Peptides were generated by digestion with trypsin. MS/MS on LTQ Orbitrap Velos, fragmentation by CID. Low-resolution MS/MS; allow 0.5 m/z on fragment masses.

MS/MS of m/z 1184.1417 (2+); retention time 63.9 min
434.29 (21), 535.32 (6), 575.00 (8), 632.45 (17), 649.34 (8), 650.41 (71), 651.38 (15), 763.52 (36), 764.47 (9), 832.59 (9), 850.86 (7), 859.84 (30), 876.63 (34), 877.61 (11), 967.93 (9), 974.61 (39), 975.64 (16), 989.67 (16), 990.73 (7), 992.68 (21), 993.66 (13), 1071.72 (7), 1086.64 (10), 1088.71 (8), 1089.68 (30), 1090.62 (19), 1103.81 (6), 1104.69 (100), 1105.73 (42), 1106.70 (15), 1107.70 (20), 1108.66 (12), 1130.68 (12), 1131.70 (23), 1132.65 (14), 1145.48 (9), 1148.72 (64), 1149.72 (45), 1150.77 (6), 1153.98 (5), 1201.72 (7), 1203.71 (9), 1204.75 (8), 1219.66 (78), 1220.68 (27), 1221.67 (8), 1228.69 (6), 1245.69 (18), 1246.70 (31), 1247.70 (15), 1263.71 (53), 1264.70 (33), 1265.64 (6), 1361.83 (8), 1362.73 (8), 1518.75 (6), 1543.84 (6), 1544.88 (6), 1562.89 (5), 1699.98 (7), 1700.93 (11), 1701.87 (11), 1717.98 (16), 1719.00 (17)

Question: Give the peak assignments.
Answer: 649.34 y5, 1148.72 y10, 575.00 y10^2+, 1263.71 y11, 1717.98 y15, 859.84 y15^2+, 967.93 y17^2+, 434.29 b1, 535.32 b2, 650.41 b3, 763.52 b4, 876.63 b5, 989.67 b6, 1104.69 b7, 1219.66 b8, 1518.75 b11, 1719.00 b13, 832.59 y7-NH3, 1130.68 y10-H2O, 1131.70 y10-NH3, 1245.69 y11-H2O, 1246.70 y11-NH3, 1361.83 y12-NH3, 1699.98 y15-H2O, 1086.64 b7-H2O, 1201.72 b8-H2O, 1700.93 b13-H2O or y15-NH3, 651.38 b3 iso1, 764.47 b4 iso1, 877.61 b5 iso1, 990.73 b6 iso1, 1105.73 b7 iso1, 1132.65 y10-NH3 iso1, 1149.72 y10 iso1, 1220.68 b8 iso1, 1247.70 y11-NH3 iso1, 1264.70 y11 iso1

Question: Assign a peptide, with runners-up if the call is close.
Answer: (itraq8)-ETDLLLDDSLVSLFGNRR
Confidence: firm